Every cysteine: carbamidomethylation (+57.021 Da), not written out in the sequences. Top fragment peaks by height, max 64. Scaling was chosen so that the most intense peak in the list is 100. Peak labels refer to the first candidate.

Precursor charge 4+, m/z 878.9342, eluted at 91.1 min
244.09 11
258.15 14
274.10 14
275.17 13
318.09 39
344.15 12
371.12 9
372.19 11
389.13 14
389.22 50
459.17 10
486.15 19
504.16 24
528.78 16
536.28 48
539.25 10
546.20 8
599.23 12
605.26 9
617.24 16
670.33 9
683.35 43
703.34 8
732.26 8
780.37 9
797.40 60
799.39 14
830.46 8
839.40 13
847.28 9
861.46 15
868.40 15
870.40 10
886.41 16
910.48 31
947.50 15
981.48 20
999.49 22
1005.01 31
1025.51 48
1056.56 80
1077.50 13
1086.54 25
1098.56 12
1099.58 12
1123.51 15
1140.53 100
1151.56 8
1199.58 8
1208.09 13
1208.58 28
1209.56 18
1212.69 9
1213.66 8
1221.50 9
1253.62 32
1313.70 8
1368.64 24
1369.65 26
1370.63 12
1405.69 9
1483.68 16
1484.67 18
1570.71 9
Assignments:
1212.69,y10
947.50,y17(2+)
1005.01,y18(2+)
1086.54,y19(2+)
1208.09,y21(2+)
670.33,b6
799.39,b7
886.41,b8
999.49,b9
1098.56,b10
1199.58,y21-17(2+)
868.40,b8-18
Sequence: FAHTNVESLVNEYDDN[-17.0265]GEGIILFRPSHLTNK, probability 30%
Measured neutral mass: 3511.708 Da

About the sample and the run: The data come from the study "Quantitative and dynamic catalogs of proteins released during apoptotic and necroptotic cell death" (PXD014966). The sample was sourced from Homo sapiens. Sample details: time: 7 h; method: label-free. The digestion used trypsin. Fragmentation used: HCD.